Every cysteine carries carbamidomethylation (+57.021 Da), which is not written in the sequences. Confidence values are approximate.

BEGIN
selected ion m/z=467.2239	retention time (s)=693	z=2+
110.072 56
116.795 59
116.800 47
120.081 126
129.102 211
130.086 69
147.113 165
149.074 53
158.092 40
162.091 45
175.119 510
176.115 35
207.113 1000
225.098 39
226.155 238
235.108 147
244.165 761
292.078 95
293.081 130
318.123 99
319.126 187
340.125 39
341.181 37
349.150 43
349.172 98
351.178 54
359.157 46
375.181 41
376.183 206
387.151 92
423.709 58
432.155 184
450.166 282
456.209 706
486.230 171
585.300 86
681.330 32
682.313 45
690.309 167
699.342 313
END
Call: SFNVHSDK
ID confidence: secure, 99%
Runners-up: none
PTMs: none | Chemical formula: C40H60N12O14 | Calculated mass: 932.4352 Da | Error: -2.1 ppm | Intensity explained: 40% | Backbone bonds with an ion: 6 of 7 | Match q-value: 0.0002 | Protein: WD40 repeat-containing protein (A0A0F7SMJ7) | Protein's organism: Phaffia rhodozyma | Precursor neutral mass: 932.433 Da | Order taken from the database: S6-D7
Identified fragments: 147.113 y1 +K; 349.172 y3 +SD; 486.230 y4 +H; 585.300 y5 +V; 699.342 y6 +N; 423.709 y7²⁺ +F; 235.108 b2 +SF; 349.150 b3 +N; 129.102 y1-H2O; 130.086 y1-NH3; 681.330 y6-H2O; 682.313 y6-NH3; 207.113 a2; 340.125 internal HSD; 351.178 internal NVH; 110.072 imm. H; 120.081 imm. F

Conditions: Derived from Phaffia rhodozyma. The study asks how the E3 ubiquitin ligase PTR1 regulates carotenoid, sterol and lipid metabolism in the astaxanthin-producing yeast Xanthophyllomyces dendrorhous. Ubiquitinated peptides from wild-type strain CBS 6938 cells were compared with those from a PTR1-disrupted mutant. Recorded for this sample: strain: CBS 6938; material: cells; time: 12 h culture; extract: K-ε-GG ubiquitin remnant peptide enrichment. Proteins were subjected to digestion with trypsin. Peptides were fragmented with HCD and the spectra were recorded on Q Exactive HF-X.